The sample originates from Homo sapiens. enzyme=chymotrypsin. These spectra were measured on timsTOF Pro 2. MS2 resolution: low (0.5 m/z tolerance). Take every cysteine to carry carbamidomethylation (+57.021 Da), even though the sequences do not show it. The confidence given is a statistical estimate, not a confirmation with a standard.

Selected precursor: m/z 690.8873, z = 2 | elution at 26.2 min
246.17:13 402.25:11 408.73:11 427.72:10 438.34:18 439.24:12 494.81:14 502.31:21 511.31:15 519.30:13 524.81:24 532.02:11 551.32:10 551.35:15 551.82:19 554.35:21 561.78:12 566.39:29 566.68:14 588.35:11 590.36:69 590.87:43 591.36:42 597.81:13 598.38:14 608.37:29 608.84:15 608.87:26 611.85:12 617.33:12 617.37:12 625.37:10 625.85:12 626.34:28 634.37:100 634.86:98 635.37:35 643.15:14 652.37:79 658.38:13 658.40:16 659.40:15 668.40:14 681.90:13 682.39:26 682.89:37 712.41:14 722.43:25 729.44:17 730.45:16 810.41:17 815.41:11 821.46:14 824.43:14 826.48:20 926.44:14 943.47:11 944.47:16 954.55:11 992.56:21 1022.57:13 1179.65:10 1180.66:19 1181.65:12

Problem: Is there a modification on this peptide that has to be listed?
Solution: No, none.

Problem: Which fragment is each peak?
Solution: [(652.37, "y5"), (815.41, "y6"), (943.47, "y7"), (634.37, "y10^2"), (438.34, "b4"), (566.39, "b5"), (729.44, "b6"), (826.48, "b7"), (954.55, "b8"), (926.44, "y7-NH3"), (712.41, "b6-NH3"), (681.90, "precursor-H2O^2")]

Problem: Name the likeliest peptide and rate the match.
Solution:
1. IPVKQYPKFNF (prob. 99%)

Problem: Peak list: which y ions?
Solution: y5, y6, y7 and y10.